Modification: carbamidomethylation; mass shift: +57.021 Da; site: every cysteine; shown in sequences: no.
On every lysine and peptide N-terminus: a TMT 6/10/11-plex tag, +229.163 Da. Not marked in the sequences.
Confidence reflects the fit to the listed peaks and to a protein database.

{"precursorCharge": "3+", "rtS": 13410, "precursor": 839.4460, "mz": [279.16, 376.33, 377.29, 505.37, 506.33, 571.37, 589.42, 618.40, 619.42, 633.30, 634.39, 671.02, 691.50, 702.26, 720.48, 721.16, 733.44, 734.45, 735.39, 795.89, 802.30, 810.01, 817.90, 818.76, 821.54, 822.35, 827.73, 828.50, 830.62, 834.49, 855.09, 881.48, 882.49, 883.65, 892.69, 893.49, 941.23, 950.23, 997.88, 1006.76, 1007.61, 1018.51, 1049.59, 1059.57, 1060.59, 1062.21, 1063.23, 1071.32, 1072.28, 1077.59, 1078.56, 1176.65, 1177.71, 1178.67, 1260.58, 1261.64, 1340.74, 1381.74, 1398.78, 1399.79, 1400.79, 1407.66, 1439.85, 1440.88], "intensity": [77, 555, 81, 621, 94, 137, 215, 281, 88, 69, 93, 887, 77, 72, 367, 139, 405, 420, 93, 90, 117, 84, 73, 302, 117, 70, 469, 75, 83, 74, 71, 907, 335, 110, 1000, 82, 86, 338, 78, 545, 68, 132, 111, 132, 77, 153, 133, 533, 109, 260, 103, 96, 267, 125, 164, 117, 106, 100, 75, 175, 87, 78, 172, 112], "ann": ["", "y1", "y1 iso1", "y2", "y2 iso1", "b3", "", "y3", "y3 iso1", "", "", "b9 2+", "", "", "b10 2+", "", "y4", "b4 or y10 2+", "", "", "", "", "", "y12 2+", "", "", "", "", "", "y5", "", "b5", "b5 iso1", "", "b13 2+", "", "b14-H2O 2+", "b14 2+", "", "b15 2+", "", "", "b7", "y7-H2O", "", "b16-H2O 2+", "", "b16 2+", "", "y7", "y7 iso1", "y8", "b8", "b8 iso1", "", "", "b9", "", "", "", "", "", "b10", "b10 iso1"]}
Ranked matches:
1. LEVYFPAQYVDQTDLEK - 0.99
Modifications: only the fixed ones
Error: -3.6 ppm
Share of listed intensity explained: 73%
Bond coverage: 11 of 16
Species: Rattus norvegicus
Measured neutral mass: 2515.316 Da
Specificity: one end was not made by the enzyme
Residues the ladder does not order: L1-V3, Y4-F5, P6-A7, D11-Q12

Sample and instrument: The origin of the sample is Rattus norvegicus. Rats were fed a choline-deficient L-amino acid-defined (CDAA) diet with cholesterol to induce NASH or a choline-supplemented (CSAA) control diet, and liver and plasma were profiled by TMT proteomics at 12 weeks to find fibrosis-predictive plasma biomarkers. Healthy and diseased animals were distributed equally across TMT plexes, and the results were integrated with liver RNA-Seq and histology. Sample conditions: strain: Han Wistar (RjHan:WI); time: 12 weeks on diet; diet: CDAA and CSAA animals mixed in one TMT plex. The proteins underwent trypsin digestion. Fragmentation was carried out by CID, with Orbitrap Fusion Lumos as the instrument. Fragment masses are of low resolution, good to about 0.5 m/z.